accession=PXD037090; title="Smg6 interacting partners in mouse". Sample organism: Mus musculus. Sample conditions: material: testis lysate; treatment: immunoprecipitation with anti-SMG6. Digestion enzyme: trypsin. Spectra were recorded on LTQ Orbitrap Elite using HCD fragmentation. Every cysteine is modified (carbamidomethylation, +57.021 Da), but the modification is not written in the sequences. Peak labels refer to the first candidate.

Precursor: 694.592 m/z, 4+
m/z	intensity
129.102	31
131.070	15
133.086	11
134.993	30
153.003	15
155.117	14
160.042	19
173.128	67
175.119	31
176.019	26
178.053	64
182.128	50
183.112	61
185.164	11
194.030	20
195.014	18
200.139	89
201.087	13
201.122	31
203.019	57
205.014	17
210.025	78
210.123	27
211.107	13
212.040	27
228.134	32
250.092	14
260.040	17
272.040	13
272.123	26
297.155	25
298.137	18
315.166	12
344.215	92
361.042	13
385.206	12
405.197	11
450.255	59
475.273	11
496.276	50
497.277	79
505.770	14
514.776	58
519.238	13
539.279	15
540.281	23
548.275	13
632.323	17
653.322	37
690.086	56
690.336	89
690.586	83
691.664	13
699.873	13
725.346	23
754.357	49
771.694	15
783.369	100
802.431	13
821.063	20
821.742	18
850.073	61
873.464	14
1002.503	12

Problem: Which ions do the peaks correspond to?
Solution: y1 +R 175.119, y4 +GSR 475.273, y6²⁺ +VL 344.215, y8²⁺ +PD 450.255, y9²⁺ +E 514.776, y12²⁺ +RVD 699.873, y14³⁺ +ED 548.275, y17³⁺ +SLD 653.322, y18³⁺ +D 691.664, y19³⁺ +T 725.346, y20³⁺ +S 754.357, y21³⁺ +S 783.369, y22³⁺ +L 821.063, y23³⁺ +S 850.073, b2 +QV 228.134, b3 +S 315.166, y9-H2O²⁺ 505.770, b2-H2O 210.123, b2-NH3 211.107, b3-H2O 297.155, b3-NH3 298.137, a2 200.139, parent-H2O⁴⁺ 690.086, parent-NH3⁴⁺ 690.336, internal-SL-CO 173.128, internal-SL-H2O 183.112, internal-SL 201.122, internal-DVLG 385.206, parent-NH3⁴⁺+i 690.586

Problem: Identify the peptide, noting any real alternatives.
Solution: QVSLSSTDSLDEDRVDEPDVLGSRR
Confidence in the match: 99%